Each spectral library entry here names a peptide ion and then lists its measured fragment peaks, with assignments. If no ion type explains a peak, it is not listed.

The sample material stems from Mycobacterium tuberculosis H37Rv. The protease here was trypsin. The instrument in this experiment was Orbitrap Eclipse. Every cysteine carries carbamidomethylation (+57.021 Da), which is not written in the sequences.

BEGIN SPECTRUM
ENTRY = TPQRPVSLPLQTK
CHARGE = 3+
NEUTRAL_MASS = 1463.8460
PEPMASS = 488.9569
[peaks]
586.3562 (1.00) <y5>
129.1021 (0.74) <y1-H2O>
682.4061 (0.62) <y12++>
293.6832 (0.47) <y5++>
748.4133 (0.33) <b7-H2O>
248.1615 (0.31) <y2>
147.1129 (0.31) <y1>
634.3839 (0.29) <y11++ isotope>
633.8802 (0.28) <y11++>
766.4275 (0.28) <b7>
171.1127 (0.28) <a2>
130.0859 (0.27) <y1-NH3>
455.2765 (0.24) <y12+++>
359.1973 (0.23) <y3-NH3>
END SPECTRUM
Probability correct: 99%

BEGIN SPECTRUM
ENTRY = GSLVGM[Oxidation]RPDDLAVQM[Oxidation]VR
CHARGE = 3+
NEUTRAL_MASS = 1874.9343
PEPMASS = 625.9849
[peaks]
728.3745 (1.00) <b14++>
760.3752 (0.97) <y13++>
777.9099 (0.66) <y14-CH4SO++>
240.1344 (0.63) <b3-H2O>
809.9076 (0.57) <y14++>
175.1192 (0.30) <y1>
412.2561 (0.28) <internal LAVQ>
549.2830 (0.27) <y4>
648.3497 (0.26) <y5>
719.3881 (0.21) <y6>
270.1824 (0.19) <internal LVG>
258.1479 (0.15) <b3>
866.4434 (0.12) <y15++>
832.4742 (0.12) <y7>
485.2836 (0.11) <y4-CH4SO>
END SPECTRUM
Probability correct: 99%

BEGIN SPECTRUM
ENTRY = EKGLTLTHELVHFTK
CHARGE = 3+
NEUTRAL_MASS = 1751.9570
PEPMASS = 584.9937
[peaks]
129.1021 (1.00) <y1-H2O>
110.0712 (0.60) <imm(H)>
240.1347 (0.47) <b2-H2O>
748.9204 (0.38) <y13++ isotope>
748.4214 (0.36) <y13++>
873.4782 (0.26) <y7>
532.2919 (0.24) <y4>
248.1611 (0.22) <y2>
556.2954 (0.18) <y9++>
120.0812 (0.18) <imm(F)>
1010.5315 (0.18) <y8>
395.2309 (0.18) <y3>
505.7771 (0.18) <y8++>
744.4379 (0.16) <y6>
147.1128 (0.16) <y1>
578.9957 (0.16) <p-H2O+++>
579.3189 (0.14) <p-NH3+++>
END SPECTRUM
Probability correct: 99%